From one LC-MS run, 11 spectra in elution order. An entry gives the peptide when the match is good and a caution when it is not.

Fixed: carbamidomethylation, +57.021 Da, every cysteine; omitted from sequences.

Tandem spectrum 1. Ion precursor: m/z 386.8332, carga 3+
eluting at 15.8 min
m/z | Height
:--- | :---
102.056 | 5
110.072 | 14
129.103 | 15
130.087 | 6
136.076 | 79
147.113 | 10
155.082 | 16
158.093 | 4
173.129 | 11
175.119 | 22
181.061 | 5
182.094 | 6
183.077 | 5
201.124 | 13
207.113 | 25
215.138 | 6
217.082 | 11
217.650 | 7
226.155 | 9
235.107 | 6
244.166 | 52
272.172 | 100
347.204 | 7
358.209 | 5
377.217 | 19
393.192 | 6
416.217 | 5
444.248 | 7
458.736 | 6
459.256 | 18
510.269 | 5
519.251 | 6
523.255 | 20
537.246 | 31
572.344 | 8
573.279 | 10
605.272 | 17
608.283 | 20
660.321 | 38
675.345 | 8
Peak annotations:
| m/z | ion |
|---|---|
| 175.119 | y1 |
| 393.192 | y3 |
| 605.272 | y5 |
| 158.093 | y1-NH3 |
| 217.082 | a2 |
| 102.056 | immonium E |
| 110.072 | immonium H |
Putative peptide: DEATHPDSMR, 55% or another sequence or form, 45%
Precursor neutral mass: 1157.478 Da

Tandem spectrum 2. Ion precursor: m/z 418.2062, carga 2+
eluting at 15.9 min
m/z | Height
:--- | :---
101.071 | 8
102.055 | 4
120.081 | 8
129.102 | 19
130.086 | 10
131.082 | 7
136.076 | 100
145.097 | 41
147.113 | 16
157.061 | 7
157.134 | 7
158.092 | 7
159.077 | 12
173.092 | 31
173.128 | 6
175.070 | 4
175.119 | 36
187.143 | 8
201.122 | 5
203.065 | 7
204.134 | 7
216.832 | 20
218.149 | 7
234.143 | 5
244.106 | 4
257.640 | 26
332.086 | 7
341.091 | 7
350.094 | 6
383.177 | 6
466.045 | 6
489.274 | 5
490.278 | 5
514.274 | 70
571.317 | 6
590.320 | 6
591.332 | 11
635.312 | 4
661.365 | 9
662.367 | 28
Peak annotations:
| m/z | ion |
|---|---|
| 175.119 | y1 |
| 514.274 | y5 |
| 257.640 | y5++ |
| 159.077 | b2 |
| 158.092 | y1-NH3 |
| 131.082 | a2 |
| 101.071 | immonium Q |
| 136.076 | immonium Y |
Putative peptide: TGYPGGQR, 35% or another sequence or form, 65%
Precursor neutral mass: 834.398 Da

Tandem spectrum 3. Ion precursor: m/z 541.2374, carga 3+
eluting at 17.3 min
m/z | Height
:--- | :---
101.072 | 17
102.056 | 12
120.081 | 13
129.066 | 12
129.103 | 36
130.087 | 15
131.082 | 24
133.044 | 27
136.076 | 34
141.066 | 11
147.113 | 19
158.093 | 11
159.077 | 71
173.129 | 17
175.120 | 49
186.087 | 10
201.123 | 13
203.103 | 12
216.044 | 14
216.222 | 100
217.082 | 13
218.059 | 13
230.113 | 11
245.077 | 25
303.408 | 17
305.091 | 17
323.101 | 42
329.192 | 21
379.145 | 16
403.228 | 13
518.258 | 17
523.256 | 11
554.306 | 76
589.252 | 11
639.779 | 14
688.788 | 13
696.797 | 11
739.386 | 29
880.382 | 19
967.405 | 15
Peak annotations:
| m/z | ion |
|---|---|
| 175.120 | y1 |
| 403.228 | y3 |
| 518.258 | y4 |
| 589.252 | y10++ |
| 639.779 | y11++ |
| 696.797 | y12++ |
| 159.077 | b2 |
| 230.113 | b3 |
| 158.093 | y1-NH3 |
| 141.066 | b2-H2O |
| 131.082 | a2 |
| 102.056 | immonium E |
Putative peptide: TGANTGDEDDKDLN(+0.98)R, 98%
Mods: deamidation on N14
Calculated mass: 1620.6863 Da
Precursor mass error: +2.5 ppm
Matched intensity: 28%
Bonds covered: 7 of 14
Precursor neutral mass: 1620.690 Da
Order not shown by the fragments: T1-G2, G6-K11, L13-N14

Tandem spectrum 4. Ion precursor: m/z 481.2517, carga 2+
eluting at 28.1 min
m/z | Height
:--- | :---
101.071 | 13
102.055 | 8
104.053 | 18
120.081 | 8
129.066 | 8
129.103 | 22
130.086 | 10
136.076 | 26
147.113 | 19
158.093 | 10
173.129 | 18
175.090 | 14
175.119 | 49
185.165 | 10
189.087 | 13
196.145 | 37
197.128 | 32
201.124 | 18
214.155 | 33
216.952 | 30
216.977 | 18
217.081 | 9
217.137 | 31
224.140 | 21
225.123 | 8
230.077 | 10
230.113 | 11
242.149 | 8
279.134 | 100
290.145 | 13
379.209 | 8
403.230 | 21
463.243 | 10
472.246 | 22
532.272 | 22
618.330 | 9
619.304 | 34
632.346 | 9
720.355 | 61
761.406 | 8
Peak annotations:
| m/z | ion |
|---|---|
| 175.119 | y1 |
| 290.145 | y2 |
| 619.304 | y5 |
| 720.355 | y6 |
| 242.149 | b2 |
| 472.246 | b4 |
| 158.093 | y1-NH3 |
| 224.140 | b2-H2O |
| 225.123 | b2-NH3 |
| 101.071 | a1 |
| 214.155 | a2 |
| 102.055 | immonium E |
Putative peptide: QLTELSDR, 98%
Mods: none
Calculated mass: 960.4876 Da
Precursor mass error: +1.3 ppm
Matched intensity: 34%
Bonds covered: 5 of 7
Precursor neutral mass: 960.489 Da
Order not shown by the fragments: Q1-L2, L5-S6

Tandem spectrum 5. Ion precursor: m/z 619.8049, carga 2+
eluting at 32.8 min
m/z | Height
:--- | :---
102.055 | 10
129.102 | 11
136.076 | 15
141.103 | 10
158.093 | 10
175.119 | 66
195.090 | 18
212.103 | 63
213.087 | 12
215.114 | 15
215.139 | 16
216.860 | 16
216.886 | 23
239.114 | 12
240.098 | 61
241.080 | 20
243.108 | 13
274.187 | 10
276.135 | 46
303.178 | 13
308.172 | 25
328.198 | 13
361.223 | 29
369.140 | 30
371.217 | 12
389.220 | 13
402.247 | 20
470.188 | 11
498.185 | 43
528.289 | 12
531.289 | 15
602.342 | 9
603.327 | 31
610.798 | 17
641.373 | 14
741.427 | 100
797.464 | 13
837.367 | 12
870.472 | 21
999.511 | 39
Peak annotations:
| m/z | ion |
|---|---|
| 175.119 | y1 |
| 303.178 | y2 |
| 402.247 | y3 |
| 531.289 | y4 |
| 741.427 | y6 |
| 371.217 | y6++ |
| 870.472 | y7 |
| 999.511 | y8 |
| 240.098 | b2 |
| 369.140 | b3 |
| 498.185 | b4 |
| 837.367 | b7 |
| 158.093 | y1-NH3 |
| 212.103 | a2 |
| 470.188 | a4 |
| 610.798 | parent-H2O++ |
| 213.087 | int. E(-18.01)E-CO |
| 241.080 | int. E(-18.01)E |
| 102.055 | immonium E |
Putative peptide: QE(-18.01)EEPLEVQR, 85% or another sequence or form, 15%
Mods: dehydration on E2
Calculated mass: 1237.5939 Da
Precursor mass error: +1.1 ppm
Matched intensity: 61%
Bonds covered: 7 of 9
Precursor neutral mass: 1237.595 Da
Order not shown by the fragments: Q1-E2, P5-L6

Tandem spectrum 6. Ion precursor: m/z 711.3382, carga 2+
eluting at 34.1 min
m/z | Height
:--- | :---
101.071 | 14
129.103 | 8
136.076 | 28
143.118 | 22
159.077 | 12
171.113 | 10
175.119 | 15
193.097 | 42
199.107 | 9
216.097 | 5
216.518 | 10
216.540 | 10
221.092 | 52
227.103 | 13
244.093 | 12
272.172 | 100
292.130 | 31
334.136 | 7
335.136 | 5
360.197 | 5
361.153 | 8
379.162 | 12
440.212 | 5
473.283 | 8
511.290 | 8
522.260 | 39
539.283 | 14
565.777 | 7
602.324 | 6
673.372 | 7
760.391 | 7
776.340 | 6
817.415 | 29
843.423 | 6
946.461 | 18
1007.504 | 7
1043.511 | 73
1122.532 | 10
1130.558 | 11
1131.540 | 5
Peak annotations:
| m/z | ion |
|---|---|
| 175.119 | y1 |
| 360.197 | y3 |
| 602.324 | y5 |
| 760.391 | y7 |
| 817.415 | y8 |
| 946.461 | y9 |
| 1043.511 | y10 |
| 522.260 | y10++ |
| 565.777 | y11++ |
| 221.092 | b2 |
| 292.130 | b3 |
| 379.162 | b4 |
| 361.153 | b4-H2O |
| 193.097 | a2 |
| 159.077 | int. AS |
| 199.107 | int. PE-CO |
| 216.097 | int. GSA |
| 227.103 | int. PE |
| 136.076 | immonium Y |
Putative peptide: GYASPEGSAE(+14.02)VNAR, 60% or another sequence or form, 40%
Precursor neutral mass: 1420.662 Da

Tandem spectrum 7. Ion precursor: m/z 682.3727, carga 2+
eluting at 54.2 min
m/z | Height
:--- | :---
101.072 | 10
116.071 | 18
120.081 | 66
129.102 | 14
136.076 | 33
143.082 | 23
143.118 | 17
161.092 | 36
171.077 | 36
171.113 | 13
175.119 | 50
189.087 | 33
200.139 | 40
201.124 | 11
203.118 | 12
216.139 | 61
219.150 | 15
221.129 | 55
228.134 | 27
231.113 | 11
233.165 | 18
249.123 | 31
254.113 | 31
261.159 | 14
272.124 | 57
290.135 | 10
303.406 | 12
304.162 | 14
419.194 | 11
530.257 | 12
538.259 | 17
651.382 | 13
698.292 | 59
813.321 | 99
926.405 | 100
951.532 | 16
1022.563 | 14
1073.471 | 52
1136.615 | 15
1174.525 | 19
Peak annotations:
| m/z | ion |
|---|---|
| 175.119 | y1 |
| 651.382 | y5 |
| 951.532 | y8 |
| 1022.563 | y9 |
| 1136.615 | y10 |
| 228.134 | b2 |
| 200.139 | a2 |
| 136.076 | immonium Y |
Putative peptide: NLNANSVIYVTR, 80% or another sequence or form, 20%
Precursor neutral mass: 1362.731 Da

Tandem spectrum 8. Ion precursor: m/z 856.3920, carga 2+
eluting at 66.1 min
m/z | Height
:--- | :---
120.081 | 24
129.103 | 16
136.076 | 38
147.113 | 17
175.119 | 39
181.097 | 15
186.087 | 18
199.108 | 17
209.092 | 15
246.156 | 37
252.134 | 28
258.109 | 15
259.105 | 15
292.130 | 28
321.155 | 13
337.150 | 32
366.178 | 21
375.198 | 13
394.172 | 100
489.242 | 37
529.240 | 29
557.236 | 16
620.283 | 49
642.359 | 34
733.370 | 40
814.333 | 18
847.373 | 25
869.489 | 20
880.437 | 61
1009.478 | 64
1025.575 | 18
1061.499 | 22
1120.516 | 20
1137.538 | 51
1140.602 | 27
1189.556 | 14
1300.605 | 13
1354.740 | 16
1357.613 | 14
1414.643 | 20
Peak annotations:
| m/z | ion |
|---|---|
| 175.119 | y1 |
| 847.373 | y7 |
| 1061.499 | y9 |
| 1189.556 | y10 |
| 120.081 | immonium F |
Putative peptide: SSNSFQTLFEN(-17.03)QNGR, 15% or SSNSFQTLFENQN(-17.03)GR, 15% or SSNSFQTLFENQ(-17.03)NGR, 10% or another sequence or form, 60%
The doubt is over which residue is modified.
Precursor neutral mass: 1710.769 Da

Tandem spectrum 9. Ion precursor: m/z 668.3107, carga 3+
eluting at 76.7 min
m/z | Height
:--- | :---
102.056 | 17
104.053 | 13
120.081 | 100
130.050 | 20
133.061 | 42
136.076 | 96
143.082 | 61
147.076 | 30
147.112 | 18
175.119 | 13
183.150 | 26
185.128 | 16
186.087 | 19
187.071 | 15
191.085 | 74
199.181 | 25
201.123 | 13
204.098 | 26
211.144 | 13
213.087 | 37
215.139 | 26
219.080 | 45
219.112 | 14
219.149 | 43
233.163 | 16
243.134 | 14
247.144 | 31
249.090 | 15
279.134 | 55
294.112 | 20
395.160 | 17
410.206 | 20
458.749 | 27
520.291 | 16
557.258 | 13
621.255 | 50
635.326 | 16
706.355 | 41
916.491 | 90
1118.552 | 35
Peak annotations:
| m/z | ion |
|---|---|
| 147.076 | y1 |
| 294.112 | y2 |
| 395.160 | y3 |
| 621.255 | y5 |
| 247.144 | b2 |
| 410.206 | b3 |
| 130.050 | y1-NH3 |
| 557.258 | y5-CH4SO |
| 219.149 | a2 |
| 102.056 | immonium E |
| 104.053 | immonium M |
| 120.081 | immonium F |
| 136.076 | immonium Y |
Putative peptide: VFYLAGNPDIEYPETM(+15.99)Q, 90%
Mods: oxidation on M16
Calculated mass: 2001.9030 Da
Precursor mass error: +3.6 ppm
Matched intensity: 37%
Bonds covered: 6 of 16
Precursor neutral mass: 2001.910 Da
Order not shown by the fragments: V1-F2, L4-Y12, P13-E14

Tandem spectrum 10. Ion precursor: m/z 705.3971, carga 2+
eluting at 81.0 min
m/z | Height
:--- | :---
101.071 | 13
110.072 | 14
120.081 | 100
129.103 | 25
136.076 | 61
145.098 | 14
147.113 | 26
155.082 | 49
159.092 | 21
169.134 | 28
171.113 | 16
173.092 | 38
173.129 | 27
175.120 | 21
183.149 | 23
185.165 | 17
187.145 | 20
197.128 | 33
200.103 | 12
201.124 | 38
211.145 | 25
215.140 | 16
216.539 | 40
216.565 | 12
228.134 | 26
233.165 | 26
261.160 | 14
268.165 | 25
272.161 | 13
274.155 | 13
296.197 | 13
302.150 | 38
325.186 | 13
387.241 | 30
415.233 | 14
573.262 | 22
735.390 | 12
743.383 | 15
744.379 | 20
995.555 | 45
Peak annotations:
| m/z | ion |
|---|---|
| 573.262 | y6 |
| 995.555 | y10 |
| 211.145 | b2 |
| 268.165 | b3 |
| 415.233 | b4 |
| 183.149 | a2 |
| 387.241 | a4 |
| 302.150 | int. PGF |
| 110.072 | immonium H |
| 120.081 | immonium F |
Putative peptide: LPGFPIVLHGSSSV, 60% or another sequence or form, 40%
Precursor neutral mass: 1408.780 Da

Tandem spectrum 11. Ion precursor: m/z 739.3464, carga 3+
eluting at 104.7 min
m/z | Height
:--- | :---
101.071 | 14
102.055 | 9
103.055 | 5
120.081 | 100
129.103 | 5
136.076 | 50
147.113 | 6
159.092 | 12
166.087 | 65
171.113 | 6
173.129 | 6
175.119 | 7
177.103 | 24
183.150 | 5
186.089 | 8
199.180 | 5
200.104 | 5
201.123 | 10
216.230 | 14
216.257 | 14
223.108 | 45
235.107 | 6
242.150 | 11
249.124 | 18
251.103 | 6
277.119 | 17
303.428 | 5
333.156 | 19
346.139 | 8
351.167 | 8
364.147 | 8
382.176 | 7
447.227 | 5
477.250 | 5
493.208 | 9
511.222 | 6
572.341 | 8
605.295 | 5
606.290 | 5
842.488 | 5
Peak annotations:
| m/z | ion |
|---|---|
| 166.087 | y1 |
| 223.108 | y2 |
| 351.167 | y3 |
| 277.119 | b2 |
| 364.147 | b3 |
| 511.222 | b4 |
| 333.156 | y3-H2O |
| 447.227 | y4-NH3 |
| 346.139 | b3-H2O |
| 493.208 | b4-H2O |
| 249.124 | a2 |
| 173.129 | int. LS-CO |
| 186.089 | int. QG |
| 200.104 | int. AQ |
| 201.123 | int. LS |
| 235.107 | int. SF |
| 242.150 | int. LQ |
| 251.103 | int. SY |
| 382.176 | int. SFF |
| 101.071 | immonium Q |
| 102.055 | immonium E |
| 120.081 | immonium F |
| 136.076 | immonium Y |
Putative peptide: FESFFLSSTEAQQSYLQGF, 90%
Mods: none
Calculated mass: 2215.0110 Da
Precursor mass error: +2.9 ppm
Matched intensity: 76%
Bonds covered: 6 of 18
Precursor neutral mass: 2215.017 Da
Order not shown by the fragments: F1-E2, F5-L16

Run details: Protein cleavage by trypsin. MS2 fragmentation method: HCD.